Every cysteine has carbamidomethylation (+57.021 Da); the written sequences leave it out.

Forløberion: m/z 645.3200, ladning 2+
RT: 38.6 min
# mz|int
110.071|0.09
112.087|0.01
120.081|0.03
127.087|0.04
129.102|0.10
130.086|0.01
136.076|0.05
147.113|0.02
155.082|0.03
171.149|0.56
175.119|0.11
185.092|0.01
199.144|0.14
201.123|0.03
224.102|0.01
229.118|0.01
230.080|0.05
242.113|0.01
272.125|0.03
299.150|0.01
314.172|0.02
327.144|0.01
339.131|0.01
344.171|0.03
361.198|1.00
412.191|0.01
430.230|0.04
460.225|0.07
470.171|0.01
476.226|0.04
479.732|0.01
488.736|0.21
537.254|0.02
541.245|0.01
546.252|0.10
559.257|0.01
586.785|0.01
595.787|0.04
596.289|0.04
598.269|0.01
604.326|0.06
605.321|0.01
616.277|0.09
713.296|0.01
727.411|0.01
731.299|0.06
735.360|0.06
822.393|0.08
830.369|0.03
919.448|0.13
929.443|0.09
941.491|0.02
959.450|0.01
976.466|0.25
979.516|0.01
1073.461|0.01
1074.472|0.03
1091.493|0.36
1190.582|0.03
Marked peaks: 175.119 y1+, 361.198 y2+, 476.226 y3+, 604.326 y4+, 735.360 y5+, 822.393 y6+, 919.448 y7+, 460.225 y7++, 976.466 y8+, 488.736 y8++, 1091.493 y9+, 546.252 y9++, 595.787 y10++, 199.144 b2+, 314.172 b3+, 929.443 b9+, 344.171 y2-NH3+, 959.450 y8-NH3+, 479.732 y8-H2O++, 1074.472 y9-NH3+, 586.785 y10-H2O++, 171.149 a2+, 127.087 internal GP-CO, 155.082 internal GP, 185.092 internal PS, 224.102 internal GPS-H2O, 242.113 internal GPS, 272.125 internal VDG, 559.257 internal PSMKD, 112.087 immonium R-NH3, 596.289 y10++ M+1
Top candidate: VVDGPSMKDWR (confidence 0.99)
Modifications: none
Molecular formula: C56H88N16O17S
Bonds covered: 10 of 10
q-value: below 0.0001
Protein: Glyceraldehyde-3-phosphate dehydrogenase (DPMN_123012, A0A9D4GTI0)
Residues: 187-197
Species: Dreissena polymorpha
Measured neutral mass: 1288.625 Da

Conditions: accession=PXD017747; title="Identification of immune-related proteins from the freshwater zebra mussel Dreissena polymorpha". Sample origin: Dreissena polymorpha. Digestion of the proteins employed trypsin. Tandem mass spectra were obtained on Q Exactive HF.